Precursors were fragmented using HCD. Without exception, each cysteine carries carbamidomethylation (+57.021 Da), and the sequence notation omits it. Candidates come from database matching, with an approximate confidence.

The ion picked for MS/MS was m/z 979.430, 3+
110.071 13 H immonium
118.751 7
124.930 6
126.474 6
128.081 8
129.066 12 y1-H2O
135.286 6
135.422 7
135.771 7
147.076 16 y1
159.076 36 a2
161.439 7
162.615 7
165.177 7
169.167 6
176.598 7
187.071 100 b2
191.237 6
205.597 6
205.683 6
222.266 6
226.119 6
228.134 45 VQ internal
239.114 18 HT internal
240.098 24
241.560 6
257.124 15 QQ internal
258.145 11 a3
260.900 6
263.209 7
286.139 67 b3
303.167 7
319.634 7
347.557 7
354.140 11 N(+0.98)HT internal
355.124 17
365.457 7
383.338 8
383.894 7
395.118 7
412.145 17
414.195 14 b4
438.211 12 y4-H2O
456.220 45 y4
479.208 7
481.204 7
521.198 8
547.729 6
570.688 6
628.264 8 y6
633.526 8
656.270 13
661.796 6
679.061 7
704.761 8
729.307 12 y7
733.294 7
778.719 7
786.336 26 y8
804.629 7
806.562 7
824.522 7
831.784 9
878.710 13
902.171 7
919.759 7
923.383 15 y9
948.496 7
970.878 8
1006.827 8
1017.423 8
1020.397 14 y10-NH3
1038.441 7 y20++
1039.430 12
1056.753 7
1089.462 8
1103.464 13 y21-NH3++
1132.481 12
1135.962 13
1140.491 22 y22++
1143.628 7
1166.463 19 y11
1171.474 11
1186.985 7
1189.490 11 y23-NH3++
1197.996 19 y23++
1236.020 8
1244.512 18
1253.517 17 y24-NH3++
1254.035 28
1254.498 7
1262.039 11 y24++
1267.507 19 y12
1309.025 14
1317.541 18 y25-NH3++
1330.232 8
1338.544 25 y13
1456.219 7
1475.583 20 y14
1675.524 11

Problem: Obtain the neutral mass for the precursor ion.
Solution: The m/z less the proton mass (1.00728), all multiplied by 3, is 2935.268 Da.

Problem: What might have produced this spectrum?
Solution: {"DAVQQDGFNSLNTAHATENHGTGN(+0.98)HTAQ": 0.95}

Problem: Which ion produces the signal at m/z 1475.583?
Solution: That's y14 at m/z 1475.583, in other words the last 14 residues (HATENHGTGNHTAQ), charge 1+.

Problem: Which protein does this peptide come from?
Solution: Serine/threonine-protein phosphatase 2B catalytic subunit beta isoform (PPP3CB, P16298), residues 497 to 524.

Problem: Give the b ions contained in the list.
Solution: b2, b3 and b4.